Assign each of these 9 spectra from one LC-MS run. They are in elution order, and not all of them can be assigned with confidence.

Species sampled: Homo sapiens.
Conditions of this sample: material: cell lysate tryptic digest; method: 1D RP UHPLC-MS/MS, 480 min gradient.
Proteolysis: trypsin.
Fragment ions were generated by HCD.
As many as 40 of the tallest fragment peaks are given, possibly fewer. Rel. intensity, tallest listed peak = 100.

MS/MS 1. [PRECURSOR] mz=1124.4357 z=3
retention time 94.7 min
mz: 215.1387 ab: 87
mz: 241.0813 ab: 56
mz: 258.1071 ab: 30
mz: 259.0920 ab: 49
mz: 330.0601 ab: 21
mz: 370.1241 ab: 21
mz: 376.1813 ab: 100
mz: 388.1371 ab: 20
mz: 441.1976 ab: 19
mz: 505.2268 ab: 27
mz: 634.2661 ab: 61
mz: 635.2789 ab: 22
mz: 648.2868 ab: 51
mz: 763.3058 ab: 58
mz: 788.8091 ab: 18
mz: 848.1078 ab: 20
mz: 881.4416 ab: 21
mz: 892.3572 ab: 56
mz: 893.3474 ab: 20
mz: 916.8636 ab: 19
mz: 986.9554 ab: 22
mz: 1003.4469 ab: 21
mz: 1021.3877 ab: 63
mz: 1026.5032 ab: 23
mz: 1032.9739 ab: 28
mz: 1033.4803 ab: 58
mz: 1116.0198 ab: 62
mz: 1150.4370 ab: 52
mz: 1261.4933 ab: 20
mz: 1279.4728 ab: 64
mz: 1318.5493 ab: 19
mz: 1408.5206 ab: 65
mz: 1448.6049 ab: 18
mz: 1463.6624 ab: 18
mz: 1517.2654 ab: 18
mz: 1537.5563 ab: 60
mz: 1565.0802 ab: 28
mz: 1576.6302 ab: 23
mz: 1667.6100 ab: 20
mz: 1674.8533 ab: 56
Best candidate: EITDGEEKTEGEEEQ(+0.98)EEEEEEEEEEGGDK (confidence 60%) or EITDGEEKTEGEEEQEEEEEEEEEEGGDK via the M+1 peak (confidence 40%)
The extra dalton could be deamidation or an isotope peak.
Annotation for the first candidate: {"a2": 215.1387, "internal-EE-H2O": 241.0813, "internal-EE": 259.0920, "y4": 376.1813, "b4-H2O": 441.1976, "y5": 505.2268, "y6": 634.2661, "y7": 763.3058, "b14++": 788.8091, "y8": 892.3572, "b9": 1003.4469, "y9": 1021.3877, "y10": 1150.4370, "y11": 1279.4728, "b12": 1318.5493, "y12": 1408.5206, "y13": 1537.5563, "y27++": 1565.0802, "b14": 1576.6302}

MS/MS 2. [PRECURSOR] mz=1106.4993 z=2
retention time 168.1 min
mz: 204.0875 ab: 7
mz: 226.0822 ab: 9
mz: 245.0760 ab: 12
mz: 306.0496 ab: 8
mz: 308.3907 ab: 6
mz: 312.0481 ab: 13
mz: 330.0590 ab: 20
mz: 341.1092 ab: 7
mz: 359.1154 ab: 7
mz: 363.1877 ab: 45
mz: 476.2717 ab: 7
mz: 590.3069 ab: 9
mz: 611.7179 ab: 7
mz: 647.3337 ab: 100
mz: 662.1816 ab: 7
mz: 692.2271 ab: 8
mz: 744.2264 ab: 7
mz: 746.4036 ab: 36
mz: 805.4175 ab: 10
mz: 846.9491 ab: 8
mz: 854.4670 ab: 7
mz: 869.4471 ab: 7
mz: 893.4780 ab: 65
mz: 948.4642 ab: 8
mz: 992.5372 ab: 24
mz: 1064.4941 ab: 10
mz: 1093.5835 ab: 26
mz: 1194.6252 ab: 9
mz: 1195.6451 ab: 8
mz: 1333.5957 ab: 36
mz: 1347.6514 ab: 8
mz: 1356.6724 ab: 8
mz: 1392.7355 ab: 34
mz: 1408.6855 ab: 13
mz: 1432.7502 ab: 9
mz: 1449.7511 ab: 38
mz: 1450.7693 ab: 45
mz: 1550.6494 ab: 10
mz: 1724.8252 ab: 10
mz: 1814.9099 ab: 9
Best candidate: ENDENC(+57.02)GPTTTVFVGNISEK via the M+1 peak (confidence 85%)
Theoretical neutral mass: 2209.9797 Da; Share of listed intensity explained: 62%
Annotation: {"b2-H2O": 226.0822, "internal-DE": 245.0760, "b3-H2O": 341.1092, "b3": 359.1154, "y3": 363.1877, "y4": 476.2717, "y5": 590.3069, "y6": 647.3337, "b6-H2O": 744.2264, "y7": 746.4036, "y8": 893.4780, "y9": 992.5372, "y10": 1093.5835, "y11": 1194.6252, "y13": 1392.7355, "y14-NH3": 1432.7502, "y14": 1449.7511}

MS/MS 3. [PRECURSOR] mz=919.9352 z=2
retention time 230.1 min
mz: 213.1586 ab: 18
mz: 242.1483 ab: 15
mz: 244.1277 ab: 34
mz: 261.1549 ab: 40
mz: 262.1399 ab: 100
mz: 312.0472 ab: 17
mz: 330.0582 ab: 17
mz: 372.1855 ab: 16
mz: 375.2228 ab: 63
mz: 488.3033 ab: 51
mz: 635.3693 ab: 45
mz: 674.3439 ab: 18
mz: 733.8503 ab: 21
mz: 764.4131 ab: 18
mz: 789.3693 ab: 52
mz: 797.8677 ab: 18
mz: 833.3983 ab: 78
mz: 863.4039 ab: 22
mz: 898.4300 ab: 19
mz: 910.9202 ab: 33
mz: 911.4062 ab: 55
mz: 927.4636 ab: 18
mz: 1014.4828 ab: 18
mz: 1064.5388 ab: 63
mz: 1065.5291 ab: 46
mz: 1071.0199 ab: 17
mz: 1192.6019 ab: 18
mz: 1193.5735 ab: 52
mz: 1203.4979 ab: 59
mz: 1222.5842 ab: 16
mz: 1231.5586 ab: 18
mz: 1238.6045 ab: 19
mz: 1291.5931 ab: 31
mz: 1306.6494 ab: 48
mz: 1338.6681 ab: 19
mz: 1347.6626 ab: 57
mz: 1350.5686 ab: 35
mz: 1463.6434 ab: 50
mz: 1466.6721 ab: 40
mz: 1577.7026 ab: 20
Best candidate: TAAQC(+57.02)LEHYEFLLDK via the M+1 peak (confidence 90%)
Theoretical neutral mass: 1836.8716 Da; Share of listed intensity explained: 69%
Annotation: {"b3": 244.1277, "y2": 262.1399, "b4": 372.1855, "y3": 375.2228, "y4": 488.3033, "y5": 635.3693, "y11++": 733.8503, "y6": 764.4131, "y12-NH3++": 789.3693, "y12++": 797.8677, "y13++": 833.3983, "precursor-NH3++": 910.9202, "b8": 911.4062, "y7": 927.4636, "y8": 1064.5388, "y9": 1193.5735, "b10": 1203.4979, "y10": 1306.6494, "b11": 1350.5686, "b12": 1463.6434, "y11": 1466.6721, "y12-NH3": 1577.7026}

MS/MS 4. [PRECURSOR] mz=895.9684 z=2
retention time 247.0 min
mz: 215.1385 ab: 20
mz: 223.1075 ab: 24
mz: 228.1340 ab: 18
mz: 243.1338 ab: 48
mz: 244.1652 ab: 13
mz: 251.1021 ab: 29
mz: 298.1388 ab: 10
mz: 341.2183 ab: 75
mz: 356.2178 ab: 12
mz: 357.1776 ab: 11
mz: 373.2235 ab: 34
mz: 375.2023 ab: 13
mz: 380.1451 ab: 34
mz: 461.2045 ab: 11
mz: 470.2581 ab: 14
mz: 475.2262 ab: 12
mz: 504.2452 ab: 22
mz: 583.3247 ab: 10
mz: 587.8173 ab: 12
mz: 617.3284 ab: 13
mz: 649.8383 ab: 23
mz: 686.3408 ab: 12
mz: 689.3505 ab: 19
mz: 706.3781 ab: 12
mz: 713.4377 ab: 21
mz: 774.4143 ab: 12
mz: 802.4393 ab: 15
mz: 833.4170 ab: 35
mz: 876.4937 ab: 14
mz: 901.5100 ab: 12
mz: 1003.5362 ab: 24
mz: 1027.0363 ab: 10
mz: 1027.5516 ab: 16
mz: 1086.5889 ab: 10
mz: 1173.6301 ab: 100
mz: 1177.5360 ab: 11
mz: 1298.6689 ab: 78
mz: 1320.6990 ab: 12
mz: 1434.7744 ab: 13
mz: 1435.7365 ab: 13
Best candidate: IEINFPAEYPFKPPK via the M+1 peak (confidence 90%)
Theoretical neutral mass: 1788.9451 Da; Share of listed intensity explained: 51%
Annotation: {"a2": 215.1385, "b2": 243.1338, "y2": 244.1652, "internal-PAE": 298.1388, "y3": 341.2183, "b3": 356.2178, "internal-EIN": 357.1776, "internal-PFK": 373.2235, "internal-INF": 375.2023, "internal-PAEY": 461.2045, "b4": 470.2581, "internal-EINF": 504.2452, "b5": 617.3284, "y6": 713.4377, "y13++": 774.4143, "y7": 876.4937, "y10": 1173.6301, "y11": 1320.6990}

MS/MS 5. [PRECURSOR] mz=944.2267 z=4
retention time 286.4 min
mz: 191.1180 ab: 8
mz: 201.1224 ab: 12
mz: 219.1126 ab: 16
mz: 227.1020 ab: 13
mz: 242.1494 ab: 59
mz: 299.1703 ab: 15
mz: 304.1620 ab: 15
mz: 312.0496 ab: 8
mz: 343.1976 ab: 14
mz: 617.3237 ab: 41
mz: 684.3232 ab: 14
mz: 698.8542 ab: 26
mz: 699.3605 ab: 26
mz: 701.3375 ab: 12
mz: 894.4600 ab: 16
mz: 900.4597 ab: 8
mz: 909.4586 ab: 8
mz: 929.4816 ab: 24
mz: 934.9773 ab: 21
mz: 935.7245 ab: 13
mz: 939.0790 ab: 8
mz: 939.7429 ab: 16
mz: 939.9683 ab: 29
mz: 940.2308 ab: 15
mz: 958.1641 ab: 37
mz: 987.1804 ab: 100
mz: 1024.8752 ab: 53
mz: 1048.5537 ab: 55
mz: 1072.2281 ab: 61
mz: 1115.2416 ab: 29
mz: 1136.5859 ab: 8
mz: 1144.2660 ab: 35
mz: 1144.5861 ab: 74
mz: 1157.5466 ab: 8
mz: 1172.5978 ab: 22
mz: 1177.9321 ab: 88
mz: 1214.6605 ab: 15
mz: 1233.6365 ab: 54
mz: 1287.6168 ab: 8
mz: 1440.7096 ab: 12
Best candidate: LQTSEAALSSSQAEVASLRQ(+0.98)ETVAQAALLTEREER (confidence 20%) or LQTSEAALSSSQAEVASLRQETVAQ(+0.98)AALLTEREER (confidence 20%) or LQTSEAALSSSQAEVASLRQETVAQAALLTEREER via the M+1 peak (confidence 15%) or LQTSEAALSSSQ(+0.98)AEVASLRQETVAQAALLTEREER (confidence 5%)
Annotation for the first candidate: {"b2": 242.1494, "internal-VAQ": 299.1703, "y2": 304.1620, "b3": 343.1976, "b7-NH3": 684.3232, "b7": 701.3375, "y24+++": 900.4597, "y25+++": 929.4816, "precursor-H2O++++": 939.7429, "precursor-NH3++++": 939.9683, "y18-H2O++": 1048.5537, "y20++": 1136.5859, "y32+++": 1144.5861}

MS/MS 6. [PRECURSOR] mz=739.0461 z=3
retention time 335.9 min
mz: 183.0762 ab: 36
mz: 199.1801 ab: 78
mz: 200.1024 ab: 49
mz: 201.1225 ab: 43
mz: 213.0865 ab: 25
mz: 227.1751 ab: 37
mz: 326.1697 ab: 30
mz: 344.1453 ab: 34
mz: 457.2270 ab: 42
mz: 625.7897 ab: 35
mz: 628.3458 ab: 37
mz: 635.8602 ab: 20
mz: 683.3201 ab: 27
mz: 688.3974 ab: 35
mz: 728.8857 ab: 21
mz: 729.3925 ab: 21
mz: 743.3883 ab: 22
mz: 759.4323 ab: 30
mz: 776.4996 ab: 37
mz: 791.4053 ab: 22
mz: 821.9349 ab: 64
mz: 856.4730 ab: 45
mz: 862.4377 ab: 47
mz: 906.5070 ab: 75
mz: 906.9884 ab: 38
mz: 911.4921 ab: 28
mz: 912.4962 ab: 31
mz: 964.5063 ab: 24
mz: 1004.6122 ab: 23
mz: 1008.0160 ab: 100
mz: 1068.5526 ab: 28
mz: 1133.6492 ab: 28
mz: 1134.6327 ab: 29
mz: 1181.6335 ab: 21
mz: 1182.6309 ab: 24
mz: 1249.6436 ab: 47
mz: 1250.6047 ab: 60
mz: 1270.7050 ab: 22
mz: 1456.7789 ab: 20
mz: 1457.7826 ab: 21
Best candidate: AQSDGIWGEHEIDYILLVR via the M+1 peak (confidence 90%)
Theoretical neutral mass: 2213.1117 Da; Share of listed intensity explained: 36%
Annotation: {"b2-NH3": 183.0762, "b2": 200.1024, "y10++": 635.8602, "y12++": 728.8857, "y12++ M+1": 729.3925, "y6": 776.4996, "y13++": 821.9349, "y15++": 906.9884, "y16++": 964.5063, "y8": 1004.6122, "y17++": 1008.0160, "y9": 1133.6492, "y10": 1270.7050, "y12": 1456.7789, "y12 M+1": 1457.7826}

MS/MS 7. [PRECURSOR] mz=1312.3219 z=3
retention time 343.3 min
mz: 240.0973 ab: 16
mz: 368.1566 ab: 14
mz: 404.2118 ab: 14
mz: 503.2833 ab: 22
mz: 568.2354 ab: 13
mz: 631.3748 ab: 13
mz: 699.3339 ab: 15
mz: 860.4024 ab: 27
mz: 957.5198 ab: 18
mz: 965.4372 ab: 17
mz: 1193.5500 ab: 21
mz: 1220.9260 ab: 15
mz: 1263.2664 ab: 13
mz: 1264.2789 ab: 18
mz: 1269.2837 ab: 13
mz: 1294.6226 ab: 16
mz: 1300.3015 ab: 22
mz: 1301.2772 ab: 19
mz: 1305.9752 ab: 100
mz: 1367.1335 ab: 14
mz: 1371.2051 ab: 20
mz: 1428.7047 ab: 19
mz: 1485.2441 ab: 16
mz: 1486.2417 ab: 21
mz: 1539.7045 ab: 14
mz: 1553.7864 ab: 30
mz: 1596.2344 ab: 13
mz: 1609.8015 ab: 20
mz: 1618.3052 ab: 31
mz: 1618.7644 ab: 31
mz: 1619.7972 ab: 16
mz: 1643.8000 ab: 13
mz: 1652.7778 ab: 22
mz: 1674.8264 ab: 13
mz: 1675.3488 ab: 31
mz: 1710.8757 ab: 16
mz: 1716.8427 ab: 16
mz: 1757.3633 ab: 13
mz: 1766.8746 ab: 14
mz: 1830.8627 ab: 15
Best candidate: EQQEAIEHIDEVQNEIDRLNEQASEEILKVEQK via the M+1 peak (confidence 90%)
Theoretical neutral mass: 3932.9239 Da; Share of listed intensity explained: 55%
Annotation: {"b2-H2O": 240.0973, "b3-H2O": 368.1566, "y3": 404.2118, "y4": 503.2833, "b5-H2O": 568.2354, "y5": 631.3748, "b6": 699.3339, "y16++": 957.5198, "b8": 965.4372, "b10": 1193.5500, "precursor-H2O+++": 1305.9752, "y23++": 1371.2051, "y24++": 1428.7047, "y25++": 1485.2441, "y26++": 1553.7864, "y27-NH3++": 1609.8015, "y27++": 1618.3052, "b28-NH3++": 1643.8000, "y28++": 1674.8264, "b30-NH3++": 1757.3633}

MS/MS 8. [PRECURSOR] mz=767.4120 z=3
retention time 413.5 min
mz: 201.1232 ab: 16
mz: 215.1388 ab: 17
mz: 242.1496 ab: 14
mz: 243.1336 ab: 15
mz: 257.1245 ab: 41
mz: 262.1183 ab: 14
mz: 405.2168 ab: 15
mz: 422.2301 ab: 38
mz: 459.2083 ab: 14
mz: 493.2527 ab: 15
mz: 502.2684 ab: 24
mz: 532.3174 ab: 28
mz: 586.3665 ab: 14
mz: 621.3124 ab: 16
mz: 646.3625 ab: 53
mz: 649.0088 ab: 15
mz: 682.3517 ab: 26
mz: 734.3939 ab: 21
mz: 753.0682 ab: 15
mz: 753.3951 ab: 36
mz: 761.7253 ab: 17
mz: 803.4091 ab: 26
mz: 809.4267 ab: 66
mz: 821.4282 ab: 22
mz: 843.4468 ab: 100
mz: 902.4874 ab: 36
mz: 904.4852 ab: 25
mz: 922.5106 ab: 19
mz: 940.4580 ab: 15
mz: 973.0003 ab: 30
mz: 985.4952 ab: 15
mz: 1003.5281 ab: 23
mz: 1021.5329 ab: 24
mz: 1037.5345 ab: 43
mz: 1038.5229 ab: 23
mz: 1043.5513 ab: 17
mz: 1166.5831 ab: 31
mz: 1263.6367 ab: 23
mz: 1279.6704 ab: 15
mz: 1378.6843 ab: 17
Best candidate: (+43.01)-NVVHQLSVTLEDLYNGATRK (confidence 99%)
Theoretical neutral mass: 2299.1921 Da; Mass error: +9.6 ppm; Share of listed intensity explained: 71%
Annotation: {"internal-LS": 201.1232, "internal-TL": 215.1388, "internal-QL": 242.1496, "internal-LE": 243.1336, "b2": 257.1245, "y7++": 405.2168, "internal-TLED": 459.2083, "b4": 493.2527, "b9-H2O++": 502.2684, "y5": 532.3174, "b5": 621.3124, "y6": 646.3625, "y17+++": 649.0088, "y12-NH3++": 682.3517, "b6": 734.3939, "precursor-NH3+++": 761.7253, "b7-H2O": 803.4091, "y7": 809.4267, "b7": 821.4282, "b8-H2O": 902.4874, "y16++": 904.4852, "y8": 922.5106, "b17-NH3++": 940.4580, "y17++": 973.0003, "b9-H2O": 1003.5281, "b9": 1021.5329, "y9": 1037.5345, "y10": 1166.5831, "y11": 1279.6704, "b12": 1378.6843}

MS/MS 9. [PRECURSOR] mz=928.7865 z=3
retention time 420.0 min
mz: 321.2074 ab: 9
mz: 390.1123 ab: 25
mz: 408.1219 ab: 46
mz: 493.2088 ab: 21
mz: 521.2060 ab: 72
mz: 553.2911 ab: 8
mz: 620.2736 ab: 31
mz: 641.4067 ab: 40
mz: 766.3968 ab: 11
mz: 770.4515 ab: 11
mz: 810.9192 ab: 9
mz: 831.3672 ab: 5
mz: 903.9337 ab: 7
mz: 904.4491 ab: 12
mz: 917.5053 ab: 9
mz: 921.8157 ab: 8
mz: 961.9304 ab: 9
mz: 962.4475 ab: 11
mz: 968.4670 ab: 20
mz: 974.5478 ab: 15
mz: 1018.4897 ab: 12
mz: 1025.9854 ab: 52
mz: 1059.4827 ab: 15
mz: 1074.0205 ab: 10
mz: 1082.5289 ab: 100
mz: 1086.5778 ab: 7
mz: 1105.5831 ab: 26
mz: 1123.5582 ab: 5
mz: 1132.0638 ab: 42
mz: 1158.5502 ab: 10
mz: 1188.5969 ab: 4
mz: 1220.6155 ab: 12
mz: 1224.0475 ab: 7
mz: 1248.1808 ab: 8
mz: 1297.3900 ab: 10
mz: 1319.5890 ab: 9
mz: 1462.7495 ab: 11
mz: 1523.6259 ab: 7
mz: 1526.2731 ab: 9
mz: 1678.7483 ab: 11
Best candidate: (+43.01)-TTYLVLDEADRMLDMGFEPQIRK (confidence 90%)
Theoretical neutral mass: 2783.3622 Da; Mass error: -8.8 ppm; Share of listed intensity explained: 50%
Annotation: {"y5++": 321.2074, "y9++": 553.2911, "y5": 641.4067, "y6": 770.4515, "y13++": 810.9192, "y7": 917.5053, "y16++": 968.4670, "y8": 974.5478, "y17++": 1025.9854, "y18-NH3++": 1074.0205, "y18++": 1082.5289, "y9": 1105.5831, "y19-NH3++": 1123.5582, "y19++": 1132.0638, "y20++": 1188.5969, "y10": 1220.6155}